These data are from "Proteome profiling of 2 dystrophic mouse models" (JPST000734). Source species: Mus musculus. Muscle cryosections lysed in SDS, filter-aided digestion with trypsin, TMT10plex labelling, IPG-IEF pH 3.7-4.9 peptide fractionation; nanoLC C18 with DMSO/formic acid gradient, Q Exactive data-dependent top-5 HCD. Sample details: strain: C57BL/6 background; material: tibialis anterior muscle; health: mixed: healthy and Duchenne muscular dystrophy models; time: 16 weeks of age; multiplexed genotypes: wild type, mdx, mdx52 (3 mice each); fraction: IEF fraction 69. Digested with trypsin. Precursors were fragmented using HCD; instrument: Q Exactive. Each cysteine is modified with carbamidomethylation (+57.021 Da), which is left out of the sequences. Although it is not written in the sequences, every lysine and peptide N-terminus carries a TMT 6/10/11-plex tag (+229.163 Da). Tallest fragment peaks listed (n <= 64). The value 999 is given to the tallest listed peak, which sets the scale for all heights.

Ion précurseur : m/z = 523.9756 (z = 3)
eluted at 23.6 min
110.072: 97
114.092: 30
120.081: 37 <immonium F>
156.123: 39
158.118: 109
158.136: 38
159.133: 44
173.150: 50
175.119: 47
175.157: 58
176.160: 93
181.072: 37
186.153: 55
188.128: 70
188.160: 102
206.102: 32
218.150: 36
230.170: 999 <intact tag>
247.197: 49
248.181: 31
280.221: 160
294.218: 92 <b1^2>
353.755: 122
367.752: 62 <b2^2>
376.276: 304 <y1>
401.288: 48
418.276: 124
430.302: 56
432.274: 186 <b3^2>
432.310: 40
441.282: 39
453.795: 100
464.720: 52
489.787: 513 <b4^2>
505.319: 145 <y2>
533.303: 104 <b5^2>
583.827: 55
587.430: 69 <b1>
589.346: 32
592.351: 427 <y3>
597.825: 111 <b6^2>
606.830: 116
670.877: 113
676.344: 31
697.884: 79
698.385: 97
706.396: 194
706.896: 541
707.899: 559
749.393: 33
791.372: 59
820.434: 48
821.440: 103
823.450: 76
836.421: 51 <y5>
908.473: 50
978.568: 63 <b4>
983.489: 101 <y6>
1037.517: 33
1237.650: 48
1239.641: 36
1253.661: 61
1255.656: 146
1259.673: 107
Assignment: KFEDSEK, probability 99%
Molecular formula: C62[13C]12H119N12[15N]3O21 | Mass error: +2.0 ppm | Bond coverage: 6 of 6 | Source protein: Signal recognition particle receptor subunit alpha (Srpra, Q9DBG7) | Organism: Mus musculus | Residues whose order the peaks leave open: none